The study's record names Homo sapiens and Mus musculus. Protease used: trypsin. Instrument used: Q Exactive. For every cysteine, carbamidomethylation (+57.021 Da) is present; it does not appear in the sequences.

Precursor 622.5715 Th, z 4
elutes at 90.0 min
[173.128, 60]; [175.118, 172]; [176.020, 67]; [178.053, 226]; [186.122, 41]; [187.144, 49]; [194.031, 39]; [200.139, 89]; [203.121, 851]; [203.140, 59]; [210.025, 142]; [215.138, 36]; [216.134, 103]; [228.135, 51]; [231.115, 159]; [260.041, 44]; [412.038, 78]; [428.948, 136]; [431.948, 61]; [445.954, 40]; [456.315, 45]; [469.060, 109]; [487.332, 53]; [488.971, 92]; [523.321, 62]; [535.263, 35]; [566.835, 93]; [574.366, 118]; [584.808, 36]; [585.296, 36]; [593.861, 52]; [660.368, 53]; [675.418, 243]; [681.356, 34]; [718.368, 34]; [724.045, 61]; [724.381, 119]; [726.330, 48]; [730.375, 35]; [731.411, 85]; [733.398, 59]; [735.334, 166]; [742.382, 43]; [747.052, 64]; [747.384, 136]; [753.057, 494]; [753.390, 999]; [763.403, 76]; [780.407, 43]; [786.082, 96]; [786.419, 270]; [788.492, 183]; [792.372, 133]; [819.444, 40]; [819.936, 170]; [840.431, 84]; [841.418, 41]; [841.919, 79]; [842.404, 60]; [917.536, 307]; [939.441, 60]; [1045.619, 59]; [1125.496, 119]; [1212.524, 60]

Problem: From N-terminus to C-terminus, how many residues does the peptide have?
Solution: The peptide is 22 residues long.

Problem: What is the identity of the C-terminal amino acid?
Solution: Arginine, R.

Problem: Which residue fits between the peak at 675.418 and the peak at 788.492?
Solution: Measured gap 113.074 versus residue mass 113.084: a match to leucine or isoleucine (L/I).

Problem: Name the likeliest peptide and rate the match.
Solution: MVSGAYRQEFGESKEITSAIKR
Estimated probability: 99%
Other possibilities: none found

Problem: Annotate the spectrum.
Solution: 175.118 y1; 187.144 internal IT-CO; 200.139 y3-NH3++; 203.121 a2; 215.138 internal IT; 216.134 internal SK; 231.115 b2; 487.332 y4; 523.321 y9++; 566.835 y10++; 574.366 y5; 675.418 y6; 681.356 y17+++; 724.045 y19+++; 724.381 y19+++ isotope; 733.398 y13++; 753.057 y20+++; 753.390 y20+++ isotope; 786.082 y21+++; 788.492 y7; 917.536 y8; 1045.619 y9

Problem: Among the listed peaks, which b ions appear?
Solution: b2.

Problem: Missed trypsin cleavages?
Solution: Total missed: 3 (after R7, K14 and K21).